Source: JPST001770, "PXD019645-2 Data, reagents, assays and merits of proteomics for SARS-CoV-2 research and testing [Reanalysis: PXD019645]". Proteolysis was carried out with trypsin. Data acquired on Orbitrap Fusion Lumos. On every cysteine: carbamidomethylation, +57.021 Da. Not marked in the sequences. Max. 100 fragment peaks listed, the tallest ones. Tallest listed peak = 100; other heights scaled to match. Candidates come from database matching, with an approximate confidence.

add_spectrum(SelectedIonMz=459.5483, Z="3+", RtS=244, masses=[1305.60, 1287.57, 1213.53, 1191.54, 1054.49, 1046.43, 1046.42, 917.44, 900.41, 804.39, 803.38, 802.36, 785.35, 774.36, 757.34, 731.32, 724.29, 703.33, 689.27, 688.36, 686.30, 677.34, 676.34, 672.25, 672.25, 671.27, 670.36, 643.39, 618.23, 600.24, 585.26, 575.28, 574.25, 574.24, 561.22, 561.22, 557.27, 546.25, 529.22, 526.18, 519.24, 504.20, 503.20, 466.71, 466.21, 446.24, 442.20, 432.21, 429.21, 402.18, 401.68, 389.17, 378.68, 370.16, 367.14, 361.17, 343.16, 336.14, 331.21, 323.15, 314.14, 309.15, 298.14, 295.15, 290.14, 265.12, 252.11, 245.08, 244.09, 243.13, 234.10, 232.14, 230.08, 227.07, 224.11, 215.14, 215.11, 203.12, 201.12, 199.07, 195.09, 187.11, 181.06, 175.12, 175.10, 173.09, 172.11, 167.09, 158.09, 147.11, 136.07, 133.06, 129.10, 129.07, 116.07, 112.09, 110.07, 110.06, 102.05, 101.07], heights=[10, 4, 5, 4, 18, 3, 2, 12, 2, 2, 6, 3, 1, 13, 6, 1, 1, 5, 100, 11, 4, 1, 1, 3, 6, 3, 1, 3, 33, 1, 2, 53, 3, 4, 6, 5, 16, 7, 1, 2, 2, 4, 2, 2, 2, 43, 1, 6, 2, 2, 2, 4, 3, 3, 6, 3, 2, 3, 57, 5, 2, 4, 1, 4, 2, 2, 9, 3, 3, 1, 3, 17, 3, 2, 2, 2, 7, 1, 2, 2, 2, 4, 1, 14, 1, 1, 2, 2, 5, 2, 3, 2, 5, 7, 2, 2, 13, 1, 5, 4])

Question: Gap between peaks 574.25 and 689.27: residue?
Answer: Peak-to-peak difference 115.02; matches aspartate (D), residue mass 115.03.

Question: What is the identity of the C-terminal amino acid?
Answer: Arginine, i.e. R.

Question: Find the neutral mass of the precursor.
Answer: 1375.623 Da, i.e. (m/z − 1.00728) × 3.

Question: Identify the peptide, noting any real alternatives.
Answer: AGGHHNDLEDVGR
Certainty: almost certain, 99%

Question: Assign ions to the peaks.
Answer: 689.27: b7; 331.21: y3; 575.28: y5; 446.24: y4; 1054.49: y9; 232.14: y2; 557.27: y5-H2O; 175.12: y1; 110.07: immonium H; 774.36: a8; 917.44: y8; 688.36: y6; 1305.60: y12; 252.11: internal HN; 129.07: b2; 546.25: a6; 215.11: y2-NH3; 672.25: b7-NH3; 803.38: y7; 367.14: internal HND; 102.05: immonium E; 158.09: a3; 323.15: b4; 101.07: a2; 295.15: a4; 504.20: internal HHND; 1287.57: y12-H2O; 389.17: internal HHN; 1191.54: y10; 336.14: b7-H2O++; 230.08: internal ND; 574.25: b6; 1046.43: b10; 245.08: internal ED; 671.27: b7-H2O; 802.36: b8; 195.09: internal GH; 343.16: internal NDL; 227.07: internal ED-H2O; 112.09: immonium R-NH3; 519.24: y9-NH3++; 401.68: b8++; 224.11: internal HN-CO; 429.21: y4-NH3; 167.09: internal GH-CO; 900.41: y8-NH3; 466.71: b9++ isotope; 466.21: b9++; 442.20: b5-H2O; 670.36: y6-H2O; 243.13: internal LE

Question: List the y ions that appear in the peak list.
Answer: y1, y2, y3, y4, y5, y6, y7, y8, y9, y10 and y12.

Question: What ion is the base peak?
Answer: Peak m/z 689.27 -> b7: the first 7 residues (AGGHHND), charge 1+.

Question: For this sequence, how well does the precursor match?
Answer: Referenced to the computed m/z of 459.5482, the error is +0.1 ppm.